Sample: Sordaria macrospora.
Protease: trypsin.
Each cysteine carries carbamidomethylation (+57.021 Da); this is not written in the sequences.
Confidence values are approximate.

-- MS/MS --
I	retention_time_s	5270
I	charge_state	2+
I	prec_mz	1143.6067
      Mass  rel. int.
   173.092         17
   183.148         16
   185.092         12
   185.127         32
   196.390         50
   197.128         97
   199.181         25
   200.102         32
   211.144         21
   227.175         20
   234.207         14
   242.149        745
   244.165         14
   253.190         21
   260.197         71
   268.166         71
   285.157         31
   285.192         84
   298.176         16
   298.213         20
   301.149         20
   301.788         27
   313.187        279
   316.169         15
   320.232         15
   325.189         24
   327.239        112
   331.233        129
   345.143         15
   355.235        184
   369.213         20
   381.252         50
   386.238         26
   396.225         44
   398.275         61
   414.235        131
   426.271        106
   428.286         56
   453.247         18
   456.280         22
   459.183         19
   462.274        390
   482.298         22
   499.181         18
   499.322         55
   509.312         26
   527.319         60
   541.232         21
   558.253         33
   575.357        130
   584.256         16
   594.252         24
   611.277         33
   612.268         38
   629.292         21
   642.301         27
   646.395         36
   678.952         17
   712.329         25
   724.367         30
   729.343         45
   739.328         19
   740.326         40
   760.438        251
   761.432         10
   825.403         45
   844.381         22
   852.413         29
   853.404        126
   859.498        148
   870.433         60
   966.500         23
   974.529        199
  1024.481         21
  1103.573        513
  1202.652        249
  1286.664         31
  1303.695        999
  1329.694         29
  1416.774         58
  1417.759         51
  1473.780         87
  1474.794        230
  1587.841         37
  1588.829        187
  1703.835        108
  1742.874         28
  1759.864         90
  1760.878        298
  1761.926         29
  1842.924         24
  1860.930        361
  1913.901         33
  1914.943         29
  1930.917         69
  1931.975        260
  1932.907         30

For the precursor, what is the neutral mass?
2285.199 Da. Working: subtract the proton mass 1.00728 from the m/z, then multiply by 2.

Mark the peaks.
260.197	y2 +IK
331.233	y3 +A
462.274	y4 +M
575.357	y5 +I
646.395	y6 +A
760.438	y7 +N
859.498	y8 +V
974.529	y9 +D
1103.573	y10 +E
1202.652	y11 +V
1303.695	y12 +T
1416.774	y13 +I
1473.780	y14 +G
1587.841	y15 +N
1759.864	y17 +GD
1860.930	y18 +T
1931.975	y19 +A
966.500	y19(2+)
242.149	b3 +GAL
355.235	b4 +I
426.271	b5 +A
527.319	b6 +T
870.433	b10
1286.664	y12-NH3
1742.874	y17-NH3
1842.924	y18-H2O
1914.943	y19-NH3
509.312	b6-H2O
852.413	b10-H2O
853.404	b10-NH3
327.239	a4
398.275	a5
499.322	a6
173.092	int AT
185.127	int AL
199.181	int LI-CO
227.175	int LI
285.157	int NGI
298.213	int ALI
316.169	int AIM
345.143	int ATGD

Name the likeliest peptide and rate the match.
#1 GALIATGDNGITVEDVNAIMAIK - confident

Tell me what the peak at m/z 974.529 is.
Peak m/z 974.529 -> y9: the last 9 residues (DVNAIMAIK), charge 1+.

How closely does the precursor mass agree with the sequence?
The theoretical value, m/z 1143.6041, yields a relative error of +2.3 ppm.

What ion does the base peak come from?
Peak at m/z 1303.695, assigned y12: the last 12 residues (TVEDVNAIMAIK), charge 1+.